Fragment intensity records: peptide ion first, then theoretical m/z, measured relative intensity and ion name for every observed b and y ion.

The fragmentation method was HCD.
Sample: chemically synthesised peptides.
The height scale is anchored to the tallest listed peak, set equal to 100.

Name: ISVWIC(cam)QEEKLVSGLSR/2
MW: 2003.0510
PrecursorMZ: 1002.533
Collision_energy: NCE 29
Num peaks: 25
175.1190 19 y1
201.1234 8 b2
262.1510 6 y2
300.1918 8 b3
432.2565 10 y4
486.2711 39 b4
519.2885 32 y5
599.3552 9 b5
618.3569 34 y6
703.3588 29 y12(2+)
731.4410 22 y7
759.9009 31 y13(2+)
852.9406 79 y14(2+)
859.5359 17 y8
887.4444 6 b7
902.4747 40 y15(2+)
945.9907 28 y16(2+)
988.5786 26 y9
1117.6212 29 y10
1245.6797 32 y11
1386.7086 10 b11
1405.7104 100 y12
1485.7770 11 b12
1518.7944 42 y13
1704.8738 14 y14

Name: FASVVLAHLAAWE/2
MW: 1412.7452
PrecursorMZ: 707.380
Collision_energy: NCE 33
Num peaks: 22
148.0604 46 y1
219.1128 94 b2
306.1448 51 b3
334.1397 69 y2
413.2345 3 b8(2+)
469.7766 2 b9(2+)
476.2140 2 y4
504.2816 8 b5
505.2951 3 b10(2+)
540.8137 2 b11(2+)
617.3657 5 b6
688.4028 5 b7
726.3569 24 y6
797.3940 19 y7
825.4617 35 b8
910.4781 28 y8
938.5458 34 b9
1009.5829 96 b10
1080.6200 100 b11
1108.6150 8 y10
1195.6470 25 y11
1266.6993 8 b12

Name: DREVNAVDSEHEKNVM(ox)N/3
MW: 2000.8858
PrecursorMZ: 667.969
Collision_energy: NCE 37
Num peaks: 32
133.0608 35 y1
272.1353 5 b2
280.0962 34 y2
307.6483 12 b5(2+)
343.1668 19 b6(2+)
379.1646 3 y3
392.7010 5 b7(2+)
401.1779 10 b3
444.2056 8 y7(2+)
450.2145 2 b8(2+)
493.2075 1 y4
493.7305 2 b9(2+)
500.2463 19 b4
552.2429 4 y9(2+)
614.2892 51 b5
621.3025 7 y5
626.7812 19 b11(2+)
685.3264 100 b6
691.3026 23 b12(2+)
750.3451 9 y6
755.3500 25 b13(2+)
784.3948 27 b7
812.3715 27 b14(2+)
861.9057 14 b15(2+)
887.4040 7 y7
899.4218 53 b8
935.4234 2 b16(2+)
986.4537 10 b9
1115.4963 31 b10
1218.5055 2 y10
1252.5553 4 b11
1381.5979 1 b12

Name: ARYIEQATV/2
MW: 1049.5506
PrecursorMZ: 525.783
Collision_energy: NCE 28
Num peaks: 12
118.0863 16 y1
219.1339 52 y2
290.1711 3 y3
317.1714 5 b5(2+)
381.2007 14 b6(2+)
416.7192 22 b7(2+)
467.2431 29 b8(2+)
504.2929 15 b4
633.3355 32 b5
761.3940 54 b6
832.4312 100 b7
933.4789 32 b8

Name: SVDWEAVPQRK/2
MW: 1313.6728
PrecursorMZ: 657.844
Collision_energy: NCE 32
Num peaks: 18
147.1128 2 y1
187.1077 17 b2
302.1347 17 b3
303.2139 3 y2
414.2403 2 y7(2+)
488.2140 6 b4
507.2800 11 y8(2+)
528.3253 100 y4
564.7935 13 y9(2+)
614.3276 2 y10(2+)
617.2566 6 b5
627.3937 23 y5
688.2937 7 b6
698.4308 54 y6
787.3621 2 b7
827.4734 38 y7
1013.5527 13 y8
1128.5796 22 y9

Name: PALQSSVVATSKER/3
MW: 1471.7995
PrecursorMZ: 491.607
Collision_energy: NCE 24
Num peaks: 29
169.0972 37 b2
175.1190 6 y1
260.1479 2 y4(2+)
282.1812 12 b3
304.1616 1 y2
310.6718 11 y5(2+)
346.1903 16 y6(2+)
395.7245 19 y7(2+)
410.2398 12 b4
432.2565 5 y3
445.2587 3 y8(2+)
488.7747 6 y9(2+)
497.2718 5 b5
519.2885 19 y4
532.2908 28 y10(2+)
584.3038 10 b6
596.3200 44 y11(2+)
620.3362 35 y5
649.8512 2 b13(2+)
652.8621 100 y12(2+)
683.3723 24 b7
688.3806 61 y13(2+)
691.3734 51 y6
782.4407 10 b8
790.4418 25 y7
853.4778 4 b9
889.5101 4 y8
976.5422 3 y9
1063.5742 8 y10

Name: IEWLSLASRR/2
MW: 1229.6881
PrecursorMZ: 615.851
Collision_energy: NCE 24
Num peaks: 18
175.1190 26 y1
243.1339 13 b2
331.2201 1 y2
345.2063 2 y6(2+)
401.7483 4 y7(2+)
418.2521 4 y3
429.2133 17 b3
489.2892 6 y4
494.7880 100 y8(2+)
542.2973 5 b4
559.3093 7 y9(2+)
602.3733 3 y5
629.3293 3 b5
689.4053 13 y6
742.4134 2 b6
802.4894 2 y7
988.5687 3 y8
1056.5836 16 b9